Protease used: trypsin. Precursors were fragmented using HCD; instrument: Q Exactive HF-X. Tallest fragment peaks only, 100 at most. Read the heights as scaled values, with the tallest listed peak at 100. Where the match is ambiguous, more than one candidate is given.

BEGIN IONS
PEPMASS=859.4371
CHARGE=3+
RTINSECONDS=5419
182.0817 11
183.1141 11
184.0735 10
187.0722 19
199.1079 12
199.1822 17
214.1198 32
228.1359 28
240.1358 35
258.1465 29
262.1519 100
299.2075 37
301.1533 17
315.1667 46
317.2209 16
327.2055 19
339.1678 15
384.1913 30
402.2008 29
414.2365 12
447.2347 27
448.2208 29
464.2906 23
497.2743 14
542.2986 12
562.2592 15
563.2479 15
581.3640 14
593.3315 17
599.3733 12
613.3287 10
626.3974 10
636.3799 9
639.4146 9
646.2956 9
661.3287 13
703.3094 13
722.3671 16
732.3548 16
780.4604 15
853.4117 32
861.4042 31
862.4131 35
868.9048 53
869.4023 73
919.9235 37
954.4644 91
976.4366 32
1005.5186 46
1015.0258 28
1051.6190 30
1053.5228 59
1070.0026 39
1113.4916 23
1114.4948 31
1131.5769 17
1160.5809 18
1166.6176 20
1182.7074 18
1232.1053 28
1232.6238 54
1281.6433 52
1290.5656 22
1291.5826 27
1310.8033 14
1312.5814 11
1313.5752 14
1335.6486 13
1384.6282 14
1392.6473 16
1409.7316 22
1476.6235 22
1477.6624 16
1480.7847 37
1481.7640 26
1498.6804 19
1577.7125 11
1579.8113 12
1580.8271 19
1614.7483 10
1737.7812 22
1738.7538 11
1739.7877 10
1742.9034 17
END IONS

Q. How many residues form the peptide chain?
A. 24 residues in total.

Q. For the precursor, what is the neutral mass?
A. The value is 2575.289 Da, the product of (m/z − 1.00728) and 3.

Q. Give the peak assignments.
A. y3 +AVK at 317.22, y4 +F at 464.29, y5 +E at 593.33, y6 +E at 722.37, y7 +M at 853.41, y8 +T at 954.46, y9 +V at 1053.52, y10 +I at 1166.62, y11 +D at 1281.64, y12 +K at 1409.73, y13 +A at 1480.78, y14 +V at 1579.81, y15 +Y at 1742.90, y20++ at 1131.58, y23++ +GSG at 1232.11, b3 +LGS at 258.15, b4 +G at 315.17, b5 +S at 402.20, y3-H2O at 299.21, y18-H2O++ at 1005.52, b3-H2O at 240.14, b5-H2O at 384.19, b8-H2O at 703.31, VAKD internal at 414.24, y14 isotope at 1580.83

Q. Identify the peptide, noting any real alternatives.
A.
- LGSGSFGDIYVAKDIVTMEEFAVK (99%)

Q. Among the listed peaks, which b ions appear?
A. b3, b4 and b5.